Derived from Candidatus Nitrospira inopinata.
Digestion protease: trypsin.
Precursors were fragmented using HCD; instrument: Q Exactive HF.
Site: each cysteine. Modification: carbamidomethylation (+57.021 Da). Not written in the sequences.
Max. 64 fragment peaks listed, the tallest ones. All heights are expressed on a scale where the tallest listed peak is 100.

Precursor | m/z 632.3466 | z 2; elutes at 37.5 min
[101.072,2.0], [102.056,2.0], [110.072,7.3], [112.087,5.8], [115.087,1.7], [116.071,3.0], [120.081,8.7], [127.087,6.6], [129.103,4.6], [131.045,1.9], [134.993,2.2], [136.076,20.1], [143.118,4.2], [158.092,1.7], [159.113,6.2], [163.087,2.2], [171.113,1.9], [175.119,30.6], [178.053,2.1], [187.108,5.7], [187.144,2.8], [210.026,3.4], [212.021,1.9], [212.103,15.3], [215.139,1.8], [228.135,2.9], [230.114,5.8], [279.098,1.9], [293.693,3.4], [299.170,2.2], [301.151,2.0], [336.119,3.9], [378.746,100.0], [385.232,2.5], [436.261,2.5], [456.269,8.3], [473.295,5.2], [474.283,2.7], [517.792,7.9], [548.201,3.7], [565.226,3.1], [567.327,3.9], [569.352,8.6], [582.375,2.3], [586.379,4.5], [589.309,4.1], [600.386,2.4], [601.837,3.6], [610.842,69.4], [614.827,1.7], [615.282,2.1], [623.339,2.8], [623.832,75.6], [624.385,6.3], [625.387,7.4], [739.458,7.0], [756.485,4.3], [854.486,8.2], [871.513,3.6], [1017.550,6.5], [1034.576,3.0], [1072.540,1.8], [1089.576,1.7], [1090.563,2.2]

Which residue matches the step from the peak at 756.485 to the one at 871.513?
Subtraction gives 115.028, which matches the residue mass of aspartate (D) (115.027).

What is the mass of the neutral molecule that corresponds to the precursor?
1262.679 Da. Working: subtract the proton mass 1.00728 from the m/z, then multiply by 2.

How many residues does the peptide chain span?
It has 11 residues.

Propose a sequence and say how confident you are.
{"[Carbamyl]-SVYDGLIAARR": 0.90}

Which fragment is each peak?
{"R-NH3 immonium": 112.087, "b1": 131.045, "Y immonium": 136.076, "internal-GL-CO": 143.118, "y1-NH3": 158.092, "internal-GL": 171.113, "y1": 175.119, "b2-H2O": 212.103, "b2": 230.114, "internal-YD": 279.098, "y5²⁺": 293.693, "internal-YDG": 336.119, "y7²⁺": 378.746, "y3-NH3": 385.232, "y8²⁺": 436.261, "y4-NH3": 456.269, "y4": 473.295, "y9²⁺": 517.792, "b5": 565.226, "y10²⁺": 567.327, "y5-NH3": 569.352, "y5": 586.379, "parent-H2O²⁺": 623.339, "parent-NH3²⁺": 623.832, "y7-NH3": 739.458, "y7": 756.485, "y8-NH3": 854.486, "y8": 871.513, "y9-NH3": 1017.550, "y9": 1034.576, "b10-NH3": 1072.540, "b10": 1089.576}

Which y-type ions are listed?
y1, y4, y5, y7, y8, y9 and y10.